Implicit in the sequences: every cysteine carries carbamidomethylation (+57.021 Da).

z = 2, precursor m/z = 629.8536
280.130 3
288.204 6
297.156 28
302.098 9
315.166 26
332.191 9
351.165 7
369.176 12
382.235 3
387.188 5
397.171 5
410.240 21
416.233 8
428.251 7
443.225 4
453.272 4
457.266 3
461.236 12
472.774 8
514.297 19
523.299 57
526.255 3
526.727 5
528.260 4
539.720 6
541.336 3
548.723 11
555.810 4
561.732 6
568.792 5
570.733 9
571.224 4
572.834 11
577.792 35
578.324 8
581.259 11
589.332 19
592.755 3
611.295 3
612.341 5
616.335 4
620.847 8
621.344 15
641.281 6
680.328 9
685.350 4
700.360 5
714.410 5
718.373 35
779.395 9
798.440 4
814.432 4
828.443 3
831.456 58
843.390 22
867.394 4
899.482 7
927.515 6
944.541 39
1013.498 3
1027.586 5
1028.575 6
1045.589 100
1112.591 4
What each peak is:
- 332.191: y3
- 461.236: y4
- 589.332: y5
- 718.373: y6
- 831.456: y7
- 416.233: y7 2+
- 944.541: y8
- 472.774: y8 2+
- 1045.589: y9
- 523.299: y9 2+
- 572.834: y10 2+
- 315.166: b3
- 428.251: b4
- 541.336: b5
- 927.515: b8
- 1112.591: b10
- 443.225: y4-H2O
- 700.360: y6-H2O
- 814.432: y7-NH3
- 1027.586: y9-H2O
- 514.297: y9-H2O 2+
- 297.156: b3-H2O
- 410.240: b4-H2O
- 620.847: precursor-H2O 2+
- 621.344: precursor-NH3 2+
- 369.176: internal-EKE-H2O
- 387.188: internal-EKE
- 457.266: internal-TLLE
Proposed peptide: NVTLLEKENAK
Estimated probability: 99%
Mods: none; Chemical formula: C54H95N15O19; Intensity explained: 68%; Bond coverage: 9 of 10; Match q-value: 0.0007; Observed mass: 1257.693 Da; Residues whose order the peaks leave open: N9-A10

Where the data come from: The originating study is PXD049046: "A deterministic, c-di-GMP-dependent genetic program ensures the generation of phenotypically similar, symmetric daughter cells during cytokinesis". Sample: Myxococcus xanthus. The study asks how the diguanylate cyclase DmxA is recruited to the cell division site in Myxococcus xanthus and how its cytokinesis-timed c-di-GMP burst yields phenotypically similar daughter cells. Proximity labelling with miniTurbo-tagged baits (DmxA, FtsK) versus an sfGFP-miniTurbo control was used in cephalexin-treated cells to find divisome partners. Sample details: material: cells; treatment: biotin 100 µM and cephalexin 35 µg/ml; time: 4 h; medium: 1% CTT liquid medium; extract: streptavidin enrichment of biotinylated proteins, on-bead tryptic digest. The enzyme used for digestion was trypsin. The instrument was Orbitrap Exploris 480, and the fragmentation method was HCD.